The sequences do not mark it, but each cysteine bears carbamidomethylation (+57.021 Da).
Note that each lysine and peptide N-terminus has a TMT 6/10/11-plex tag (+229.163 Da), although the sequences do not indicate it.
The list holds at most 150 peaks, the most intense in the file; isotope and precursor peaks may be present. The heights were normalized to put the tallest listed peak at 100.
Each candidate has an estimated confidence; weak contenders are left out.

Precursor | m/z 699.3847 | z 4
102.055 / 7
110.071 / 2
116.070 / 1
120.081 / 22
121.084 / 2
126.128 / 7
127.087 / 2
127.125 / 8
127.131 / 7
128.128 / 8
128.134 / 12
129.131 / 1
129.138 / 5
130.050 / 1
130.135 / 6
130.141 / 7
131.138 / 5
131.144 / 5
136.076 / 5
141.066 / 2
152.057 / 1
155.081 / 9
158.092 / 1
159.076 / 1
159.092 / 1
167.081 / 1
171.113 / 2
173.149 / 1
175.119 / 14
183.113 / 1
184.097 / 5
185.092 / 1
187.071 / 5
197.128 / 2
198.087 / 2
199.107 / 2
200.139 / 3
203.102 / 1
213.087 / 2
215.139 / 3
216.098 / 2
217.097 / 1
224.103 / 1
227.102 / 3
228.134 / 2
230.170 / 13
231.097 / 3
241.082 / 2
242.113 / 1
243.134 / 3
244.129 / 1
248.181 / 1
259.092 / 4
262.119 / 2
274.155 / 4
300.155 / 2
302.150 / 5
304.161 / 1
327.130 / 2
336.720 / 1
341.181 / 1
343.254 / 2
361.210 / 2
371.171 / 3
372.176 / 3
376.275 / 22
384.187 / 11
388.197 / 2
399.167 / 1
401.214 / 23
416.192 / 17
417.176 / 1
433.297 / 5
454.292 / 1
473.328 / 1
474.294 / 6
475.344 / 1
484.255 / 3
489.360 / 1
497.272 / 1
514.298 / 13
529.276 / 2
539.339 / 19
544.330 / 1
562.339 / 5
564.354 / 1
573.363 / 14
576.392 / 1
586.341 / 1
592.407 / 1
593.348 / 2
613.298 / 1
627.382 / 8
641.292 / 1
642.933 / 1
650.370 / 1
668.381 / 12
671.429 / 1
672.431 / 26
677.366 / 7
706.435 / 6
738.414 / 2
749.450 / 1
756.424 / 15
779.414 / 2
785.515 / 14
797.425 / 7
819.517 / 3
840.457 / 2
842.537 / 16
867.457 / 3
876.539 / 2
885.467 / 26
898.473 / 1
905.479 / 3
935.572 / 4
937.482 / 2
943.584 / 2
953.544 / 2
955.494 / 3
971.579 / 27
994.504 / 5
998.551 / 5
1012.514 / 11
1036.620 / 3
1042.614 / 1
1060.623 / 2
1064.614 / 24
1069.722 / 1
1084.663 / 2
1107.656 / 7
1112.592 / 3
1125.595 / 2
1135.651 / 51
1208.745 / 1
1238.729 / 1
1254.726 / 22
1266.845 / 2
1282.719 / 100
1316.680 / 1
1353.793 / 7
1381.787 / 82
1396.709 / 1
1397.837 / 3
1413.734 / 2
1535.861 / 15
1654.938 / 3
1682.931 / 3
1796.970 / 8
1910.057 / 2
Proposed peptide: YKGQEAFVPGFNIEELLPER, confident
Modified residues: only the fixed ones
Molecular formula: C124[13C]8H202N28[15N]2O36
Calculated monoisotopic mass: 2793.5107 Da
Mass error: -0.4 ppm
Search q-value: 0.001
Protein match: Carbonic anhydrase 12 (CA12, O43570)
Protein positions: 195-214
Taxon: Homo sapiens
Identified fragments:
y1	175.119
y2	304.161
y3	401.214
y4	514.298
y5	627.382
y6	756.424
y7	885.467
y8	998.551
y9	1112.592
y11	1316.680
y12	1413.734
y17^2	994.504
b4	935.572
b5	1064.614
b6	1135.651
b7	1282.719
b8	1381.787
b10	1535.861
b11	1682.931
b12	1796.970
b13	1910.057
y1-17	158.092
y3-17	384.187
y4-17	497.272
y6-18	738.414
y7-18	867.457
y12-17	1396.709
a5	1036.620
a6	1107.656
a7	1254.726
a8	1353.793
a11	1654.938
int PG-28	127.087
int PG	155.081
int VP	197.128
int PE-28	199.107
int NI-28	200.139
int IE-28	215.139
int PE	227.102
int NI	228.134
int EE-28	231.097
int EE-18	241.082
int IE	243.134
int EE	259.092
int FN	262.119
int PGF	302.150
int IEE	372.176
int PGFN	416.192
int PGFNI	529.276
imm E	102.055
imm F	120.081
imm Y	136.076
intact tag	230.170
tag reporter	126.128
tag reporter	127.125
tag reporter	127.131
tag reporter	128.128
tag reporter	128.134
tag reporter	129.131
tag reporter	129.138
tag reporter	130.135
tag reporter	130.141
tag reporter	131.138
tag reporter	131.144
imm F 13C	121.084

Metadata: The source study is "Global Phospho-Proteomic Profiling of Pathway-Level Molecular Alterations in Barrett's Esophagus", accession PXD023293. In terms of species, the sample is from Homo sapiens. The peptides come from proteins digested with trypsin. The experiment used Q Exactive HF-X as its mass spectrometer. These are deconvoluted peaks, so an ion of higher charge, the precursor included, can appear at its 1+ m/z.